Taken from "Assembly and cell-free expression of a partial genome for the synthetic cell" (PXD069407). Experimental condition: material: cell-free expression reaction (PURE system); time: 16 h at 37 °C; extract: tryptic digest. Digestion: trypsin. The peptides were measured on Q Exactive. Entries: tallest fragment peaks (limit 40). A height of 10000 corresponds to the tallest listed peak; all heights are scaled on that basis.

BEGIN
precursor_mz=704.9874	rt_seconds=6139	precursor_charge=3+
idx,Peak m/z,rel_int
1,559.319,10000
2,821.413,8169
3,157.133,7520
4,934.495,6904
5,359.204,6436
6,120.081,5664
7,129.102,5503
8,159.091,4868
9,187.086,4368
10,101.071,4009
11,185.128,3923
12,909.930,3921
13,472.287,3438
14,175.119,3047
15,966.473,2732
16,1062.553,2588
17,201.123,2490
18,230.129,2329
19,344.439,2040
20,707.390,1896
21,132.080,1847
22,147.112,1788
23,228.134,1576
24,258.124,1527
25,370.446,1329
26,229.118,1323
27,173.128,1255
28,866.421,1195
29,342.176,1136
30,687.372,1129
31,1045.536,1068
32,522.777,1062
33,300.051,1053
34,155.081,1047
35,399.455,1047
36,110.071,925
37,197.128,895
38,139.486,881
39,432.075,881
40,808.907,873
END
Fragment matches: y1 (175.119), y3 (359.204), y4 (472.287), y5 (559.319), y7 (821.413), y8 (934.495), y9 (1062.553), b2 (258.124), y3-NH3 (342.176), y4-NH3²⁺ (228.134), y9-NH3 (1045.536), y9-H2O²⁺ (522.777), a2 (230.129), int TV-CO (173.128), int TV (201.123), int LD (229.118), imm(Q) (101.071), imm(F) (120.081), imm(W) (159.091)
Matches:
#1 AWQC(+305.07)GTVQLDFSLPSR (0.80)
#2 something unlisted (0.20)